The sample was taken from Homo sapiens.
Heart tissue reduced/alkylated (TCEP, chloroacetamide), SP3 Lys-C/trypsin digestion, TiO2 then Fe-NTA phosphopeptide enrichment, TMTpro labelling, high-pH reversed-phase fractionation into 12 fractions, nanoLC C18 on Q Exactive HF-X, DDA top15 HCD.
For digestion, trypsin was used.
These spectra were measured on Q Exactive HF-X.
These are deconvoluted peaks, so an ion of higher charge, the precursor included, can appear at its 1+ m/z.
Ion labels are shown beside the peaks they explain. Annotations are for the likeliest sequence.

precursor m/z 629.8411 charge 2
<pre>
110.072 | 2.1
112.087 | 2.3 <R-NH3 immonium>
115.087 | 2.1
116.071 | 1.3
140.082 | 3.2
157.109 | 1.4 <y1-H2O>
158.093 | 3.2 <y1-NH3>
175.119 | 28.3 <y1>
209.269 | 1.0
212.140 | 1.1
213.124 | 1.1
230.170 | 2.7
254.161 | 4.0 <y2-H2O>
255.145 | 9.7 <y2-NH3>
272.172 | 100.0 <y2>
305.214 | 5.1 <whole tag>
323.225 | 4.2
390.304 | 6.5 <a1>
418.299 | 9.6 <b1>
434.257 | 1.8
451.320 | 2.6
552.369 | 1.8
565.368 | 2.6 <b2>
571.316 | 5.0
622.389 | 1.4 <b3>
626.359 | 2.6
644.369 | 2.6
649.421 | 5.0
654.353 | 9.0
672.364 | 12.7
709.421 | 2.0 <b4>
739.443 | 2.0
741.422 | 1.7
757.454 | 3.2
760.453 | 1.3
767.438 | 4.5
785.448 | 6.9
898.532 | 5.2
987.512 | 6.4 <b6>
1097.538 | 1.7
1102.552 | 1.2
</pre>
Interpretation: [+304.2071]-IFGSYDPR [0.99]
PTMs: a TMTpro tag on the N-terminus
Precursor error: -0.1 ppm
Intensity explained: 67%
Taxon: Homo sapiens
Order not fixed by the main ion series: Y5-D6